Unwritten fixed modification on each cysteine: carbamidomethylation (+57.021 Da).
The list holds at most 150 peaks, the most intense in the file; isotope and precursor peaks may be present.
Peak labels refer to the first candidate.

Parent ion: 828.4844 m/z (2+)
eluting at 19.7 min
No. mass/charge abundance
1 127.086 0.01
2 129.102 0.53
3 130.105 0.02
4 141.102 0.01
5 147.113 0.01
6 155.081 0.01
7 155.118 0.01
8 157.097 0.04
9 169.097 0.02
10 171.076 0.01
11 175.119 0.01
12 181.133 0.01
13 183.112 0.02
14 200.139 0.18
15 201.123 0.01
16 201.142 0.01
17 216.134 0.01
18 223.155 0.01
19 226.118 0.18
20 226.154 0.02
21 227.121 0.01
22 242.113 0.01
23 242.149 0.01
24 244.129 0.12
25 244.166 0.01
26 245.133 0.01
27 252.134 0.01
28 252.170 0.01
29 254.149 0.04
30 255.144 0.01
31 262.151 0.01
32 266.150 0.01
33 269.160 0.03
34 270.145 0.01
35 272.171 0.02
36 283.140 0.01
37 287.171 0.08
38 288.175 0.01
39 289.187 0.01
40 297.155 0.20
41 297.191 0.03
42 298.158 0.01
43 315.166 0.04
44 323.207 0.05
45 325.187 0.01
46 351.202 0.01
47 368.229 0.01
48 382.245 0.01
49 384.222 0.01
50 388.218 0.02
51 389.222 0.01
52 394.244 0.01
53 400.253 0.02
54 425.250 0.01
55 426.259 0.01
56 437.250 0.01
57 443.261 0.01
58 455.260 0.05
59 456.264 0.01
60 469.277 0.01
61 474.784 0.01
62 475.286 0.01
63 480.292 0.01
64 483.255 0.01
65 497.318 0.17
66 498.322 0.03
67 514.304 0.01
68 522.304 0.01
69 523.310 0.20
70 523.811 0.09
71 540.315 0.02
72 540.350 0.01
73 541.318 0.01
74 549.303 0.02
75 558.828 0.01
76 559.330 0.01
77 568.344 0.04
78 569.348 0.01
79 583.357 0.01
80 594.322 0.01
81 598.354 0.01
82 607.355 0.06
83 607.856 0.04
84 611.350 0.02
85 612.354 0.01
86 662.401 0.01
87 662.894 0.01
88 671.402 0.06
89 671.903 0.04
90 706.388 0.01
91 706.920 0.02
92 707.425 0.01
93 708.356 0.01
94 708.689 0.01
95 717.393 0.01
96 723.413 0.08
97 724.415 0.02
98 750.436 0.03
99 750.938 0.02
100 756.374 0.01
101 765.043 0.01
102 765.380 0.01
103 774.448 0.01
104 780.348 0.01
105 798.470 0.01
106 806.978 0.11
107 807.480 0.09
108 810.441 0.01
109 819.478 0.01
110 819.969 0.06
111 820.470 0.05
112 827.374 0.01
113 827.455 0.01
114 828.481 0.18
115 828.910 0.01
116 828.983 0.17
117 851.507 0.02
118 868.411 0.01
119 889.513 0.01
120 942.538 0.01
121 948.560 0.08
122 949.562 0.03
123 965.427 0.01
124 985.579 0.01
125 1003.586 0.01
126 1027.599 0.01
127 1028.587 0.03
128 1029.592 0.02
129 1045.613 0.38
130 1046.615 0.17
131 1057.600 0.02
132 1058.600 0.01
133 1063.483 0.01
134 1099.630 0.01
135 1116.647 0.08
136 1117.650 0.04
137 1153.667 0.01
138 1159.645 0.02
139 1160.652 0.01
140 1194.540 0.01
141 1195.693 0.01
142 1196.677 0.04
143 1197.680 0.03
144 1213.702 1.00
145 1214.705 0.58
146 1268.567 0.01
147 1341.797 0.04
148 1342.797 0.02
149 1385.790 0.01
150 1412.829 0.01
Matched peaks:
147.113	y1
244.166	y2
497.318	y4
723.413	y6
851.507	y7
426.259	y7^2
948.560	y8
474.784	y8^2
1045.613	y9
523.310	y9^2
1116.647	y10
558.828	y10^2
1213.702	y11
607.355	y11^2
1341.797	y12
671.402	y12^2
1412.829	y13
706.920	y13^2
750.436	y14^2
157.097	b1
244.129	b2
315.166	b3
443.261	b4
540.315	b5
611.350	b6
1159.645	b11
226.154	y2-H2O
480.292	y4-NH3
706.388	y6-NH3
1027.599	y9-H2O
1028.587	y9-NH3
514.304	y9-H2O^2
1099.630	y10-NH3
1195.693	y11-H2O
1196.677	y11-NH3
598.354	y11-H2O^2
662.401	y12-H2O^2
662.894	y12-NH3^2
226.118	b2-H2O
297.155	b3-H2O
425.250	b4-H2O
522.304	b5-H2O
594.322	b6-NH3
129.102	a1
216.134	a2
287.171	a3
583.357	a6
819.478	prec-H2O^2
819.969	prec-NH3^2
828.481	prec^2
141.102	internal PA-CO
169.097	internal PA
200.139	internal AK
266.150	internal PAP
297.191	internal AKP
323.207	internal PPK
368.229	internal AKPA
384.222	internal SAKP
394.244	internal KPAP
549.303	internal PPKPE
130.105	a1 isotope
201.142	internal AK isotope
227.121	b2-H2O isotope
245.133	b2 isotope
288.175	a3 isotope
298.158	b3-H2O isotope
475.286	y8^2 isotope
498.322	y4 isotope
523.811	y9^2 isotope
541.318	b5 isotope
559.330	y10^2 isotope
607.856	y11^2 isotope
612.354	b6 isotope
671.903	y12^2 isotope
707.425	y13^2 isotope
724.415	y6 isotope
750.938	y14^2 isotope
820.470	prec-NH3^2 isotope
828.983	prec^2 isotope
949.562	y8 isotope
1029.592	y9-NH3 isotope
1046.615	y9 isotope
1117.650	y10 isotope
1160.652	b11 isotope
1197.680	y11-NH3 isotope
1214.705	y11 isotope
1342.797	y12 isotope
Candidate: (+43.01)-LSAKPAPPKPEPRPK (near certain)
PTMs: carbamylation on the N-terminus
Chemical formula: C75H126N22O20
Calculated monoisotopic mass: 1654.9519 Da
Protein: High mobility group nucleosome-binding domain-containing protein 4 (HMGN4, O00479)
Location: 28-42
Protein's organism: Homo sapiens
Precursor neutral mass: 1654.954 Da
Stretches of unproven order: P10-E11, P12-R13

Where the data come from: The sample material stems from Homo sapiens. The sample: clinical group: histologically normal; time: fetal; material: testis; extract: basic reversed-phase peptide fractionation; method: basic reversed-phase fractionation, LTQ Orbitrap Elite; fraction: 25. Proteolysis: trypsin. Spectra were acquired by HCD fragmentation.